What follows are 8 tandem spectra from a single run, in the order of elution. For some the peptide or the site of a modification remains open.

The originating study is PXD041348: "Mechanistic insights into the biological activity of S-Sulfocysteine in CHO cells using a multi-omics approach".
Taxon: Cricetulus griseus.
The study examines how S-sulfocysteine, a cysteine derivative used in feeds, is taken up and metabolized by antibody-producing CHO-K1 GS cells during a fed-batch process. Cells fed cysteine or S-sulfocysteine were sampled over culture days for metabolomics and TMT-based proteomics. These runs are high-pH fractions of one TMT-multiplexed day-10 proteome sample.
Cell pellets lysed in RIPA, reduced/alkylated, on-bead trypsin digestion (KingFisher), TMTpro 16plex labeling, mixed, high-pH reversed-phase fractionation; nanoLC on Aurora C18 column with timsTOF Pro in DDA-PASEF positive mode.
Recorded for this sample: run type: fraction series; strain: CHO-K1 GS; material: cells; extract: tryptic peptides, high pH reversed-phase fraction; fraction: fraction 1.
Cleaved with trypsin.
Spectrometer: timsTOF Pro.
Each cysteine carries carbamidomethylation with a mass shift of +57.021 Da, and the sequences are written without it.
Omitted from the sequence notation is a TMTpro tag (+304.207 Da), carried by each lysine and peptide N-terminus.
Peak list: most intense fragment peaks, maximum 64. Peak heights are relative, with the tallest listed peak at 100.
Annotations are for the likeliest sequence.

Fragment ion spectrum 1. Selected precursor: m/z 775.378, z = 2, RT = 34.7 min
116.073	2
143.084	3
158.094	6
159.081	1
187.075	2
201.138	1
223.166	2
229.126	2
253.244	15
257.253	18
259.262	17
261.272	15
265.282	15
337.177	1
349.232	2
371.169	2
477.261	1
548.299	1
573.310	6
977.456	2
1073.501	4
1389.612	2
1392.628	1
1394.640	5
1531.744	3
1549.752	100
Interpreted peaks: y7 573.310, y12 1073.501, b2 477.261, b3 548.299, b7 977.456, y1-NH3 158.094, p 1549.752
Likeliest peptide: GDAGQEDAAAAGGR, 0.60; or anything else, 0.40
Neutral mass: 1548.741 Da

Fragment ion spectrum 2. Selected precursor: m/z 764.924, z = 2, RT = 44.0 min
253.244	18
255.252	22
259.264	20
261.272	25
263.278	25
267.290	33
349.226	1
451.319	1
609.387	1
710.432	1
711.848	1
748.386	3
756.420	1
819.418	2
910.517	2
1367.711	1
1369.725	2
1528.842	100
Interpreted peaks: y1 451.319, y3 609.387, y4 710.432, y6 910.517, b4 748.386, b5 819.418, p-NH3++ 756.420, p 1528.842
Likeliest peptide: GQEEATGTK, 0.90
Calculated mass: 1527.8390 Da
Backbone bonds with an ion: 5 of 8
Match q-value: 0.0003
Protein: Ubiquitin carboxyl-terminal hydrolase 8 (Usp8, G3H049)
Organism: Cricetulus griseus
Neutral mass: 1527.833 Da

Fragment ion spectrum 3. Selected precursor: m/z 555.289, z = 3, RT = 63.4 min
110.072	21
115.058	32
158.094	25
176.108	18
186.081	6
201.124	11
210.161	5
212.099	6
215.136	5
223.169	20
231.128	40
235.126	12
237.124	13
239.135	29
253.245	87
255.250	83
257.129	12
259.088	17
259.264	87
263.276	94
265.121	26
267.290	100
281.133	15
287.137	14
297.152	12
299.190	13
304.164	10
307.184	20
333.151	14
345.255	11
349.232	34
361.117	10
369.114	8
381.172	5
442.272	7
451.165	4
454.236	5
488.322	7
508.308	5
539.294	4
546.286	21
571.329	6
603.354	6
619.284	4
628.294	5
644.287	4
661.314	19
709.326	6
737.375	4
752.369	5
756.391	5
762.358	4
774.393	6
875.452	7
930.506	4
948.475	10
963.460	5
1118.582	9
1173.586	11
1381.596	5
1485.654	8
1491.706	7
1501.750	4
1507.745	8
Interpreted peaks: y2 304.164, y4 546.286, y5 661.314, y6 774.393, y7 930.506, y9 1173.586, b7 1118.582, y1-NH3 158.094, y2-NH3 287.137, y5-NH3 644.287, y6-H2O 756.391
Likeliest peptide: ADQDRLDLEER, 0.90
Calculated mass: 1662.8498 Da
Backbone bonds with an ion: 6 of 10
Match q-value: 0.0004
Neutral mass: 1662.845 Da

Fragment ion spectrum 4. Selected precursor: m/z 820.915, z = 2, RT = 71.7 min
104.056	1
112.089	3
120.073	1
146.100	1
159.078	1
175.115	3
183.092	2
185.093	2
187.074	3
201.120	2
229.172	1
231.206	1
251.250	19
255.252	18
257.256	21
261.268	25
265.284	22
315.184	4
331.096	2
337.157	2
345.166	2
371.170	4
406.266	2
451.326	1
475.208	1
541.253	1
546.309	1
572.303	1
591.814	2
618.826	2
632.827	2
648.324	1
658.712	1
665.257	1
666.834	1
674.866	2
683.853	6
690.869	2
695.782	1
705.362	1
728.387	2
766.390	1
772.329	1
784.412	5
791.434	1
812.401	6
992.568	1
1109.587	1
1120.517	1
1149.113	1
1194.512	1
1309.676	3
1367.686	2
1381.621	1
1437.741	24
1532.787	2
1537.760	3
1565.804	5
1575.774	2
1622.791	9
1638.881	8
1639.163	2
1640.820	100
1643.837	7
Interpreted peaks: b6 992.568, b9 1309.676, b10++ 683.853, b11 1437.741, b12 1565.804, y2-NH3 187.074, p-NH3++ 812.401, imm. M 104.056, imm. R-NH3 112.089
Likeliest peptide: RLSEMASETGAQG, 0.90
Calculated mass: 1639.8160 Da
Backbone bonds with an ion: 5 of 12
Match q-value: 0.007
Neutral mass: 1639.815 Da

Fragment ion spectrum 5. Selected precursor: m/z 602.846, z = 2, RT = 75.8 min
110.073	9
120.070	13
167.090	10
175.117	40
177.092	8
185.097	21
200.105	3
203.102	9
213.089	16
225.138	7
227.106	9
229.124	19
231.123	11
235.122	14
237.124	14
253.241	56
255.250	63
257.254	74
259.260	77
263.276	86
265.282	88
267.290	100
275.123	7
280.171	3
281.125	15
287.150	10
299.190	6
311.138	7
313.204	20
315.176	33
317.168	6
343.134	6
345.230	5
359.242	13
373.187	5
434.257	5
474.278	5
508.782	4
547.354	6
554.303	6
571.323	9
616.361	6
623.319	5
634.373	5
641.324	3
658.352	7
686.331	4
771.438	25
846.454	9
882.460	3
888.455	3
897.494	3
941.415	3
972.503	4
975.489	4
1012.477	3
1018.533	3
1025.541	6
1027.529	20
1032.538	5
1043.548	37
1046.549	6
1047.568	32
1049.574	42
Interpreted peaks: y1 175.117, y3 359.242, y5 571.323, y6 658.352, y7 771.438, b1 434.257, b3 634.373, b5 846.454, y4-NH3++ 229.124, y6-NH3 641.324, b3-H2O 616.361
Likeliest peptide: ELSPDIAR, 0.90
Calculated mass: 1203.6784 Da
Backbone bonds with an ion: 5 of 7
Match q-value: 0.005
Neutral mass: 1203.677 Da

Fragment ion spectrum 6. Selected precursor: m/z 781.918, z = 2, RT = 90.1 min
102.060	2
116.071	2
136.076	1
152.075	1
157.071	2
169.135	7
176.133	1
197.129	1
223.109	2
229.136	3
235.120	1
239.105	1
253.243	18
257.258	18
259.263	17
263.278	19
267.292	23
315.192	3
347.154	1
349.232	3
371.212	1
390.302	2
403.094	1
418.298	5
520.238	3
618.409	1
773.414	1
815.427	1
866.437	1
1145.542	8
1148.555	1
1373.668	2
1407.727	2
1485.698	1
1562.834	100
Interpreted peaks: y4 520.238, y10 1145.542, b1 418.298, a1 390.302, p-NH3++ 773.414, p 1562.834
Likeliest peptide: IPVSNLDEESR, 0.60; or anything else, 0.40
Neutral mass: 1561.821 Da

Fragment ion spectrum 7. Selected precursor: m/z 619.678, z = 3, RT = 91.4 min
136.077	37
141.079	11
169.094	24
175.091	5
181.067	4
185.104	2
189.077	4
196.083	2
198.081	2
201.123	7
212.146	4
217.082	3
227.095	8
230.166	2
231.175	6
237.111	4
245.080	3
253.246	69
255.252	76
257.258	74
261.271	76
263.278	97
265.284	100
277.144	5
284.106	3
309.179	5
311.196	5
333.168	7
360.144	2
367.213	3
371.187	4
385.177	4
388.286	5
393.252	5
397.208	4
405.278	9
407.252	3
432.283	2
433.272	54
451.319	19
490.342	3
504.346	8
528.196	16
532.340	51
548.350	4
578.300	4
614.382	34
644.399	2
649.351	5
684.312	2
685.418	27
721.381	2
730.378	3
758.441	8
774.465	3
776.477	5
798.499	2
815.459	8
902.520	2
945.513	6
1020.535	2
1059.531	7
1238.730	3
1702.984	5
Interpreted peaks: y1 451.319, y2 614.382, y3 685.418, y4 798.499, b1 433.272, b2 532.340, b4 758.441, b5 815.459, b7 1059.531, a1 405.278, a2 504.346, int PEGED 528.196, imm. Y 136.077
Likeliest peptide: QVPEGEDIAYK, 0.99
Calculated mass: 1856.0177 Da
Backbone bonds with an ion: 8 of 10
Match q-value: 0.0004
Neutral mass: 1856.012 Da

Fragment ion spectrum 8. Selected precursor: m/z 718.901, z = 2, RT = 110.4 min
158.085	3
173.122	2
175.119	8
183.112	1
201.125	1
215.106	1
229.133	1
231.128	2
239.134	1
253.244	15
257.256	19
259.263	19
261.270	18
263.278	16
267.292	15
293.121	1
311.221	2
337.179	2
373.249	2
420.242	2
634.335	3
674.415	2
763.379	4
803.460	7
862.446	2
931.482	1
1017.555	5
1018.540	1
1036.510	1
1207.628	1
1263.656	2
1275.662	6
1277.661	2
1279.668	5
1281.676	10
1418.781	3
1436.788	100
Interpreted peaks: y1 175.119, y6 674.415, y7 803.460, y9 1017.555, b1 420.242, b3 634.335, b4 763.379, b5 862.446, b7 1036.510, p 1436.788
Likeliest peptide: DVDEVSSLIR, 0.90
Calculated mass: 1435.7843 Da
Backbone bonds with an ion: 6 of 9
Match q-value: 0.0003
Neutral mass: 1435.787 Da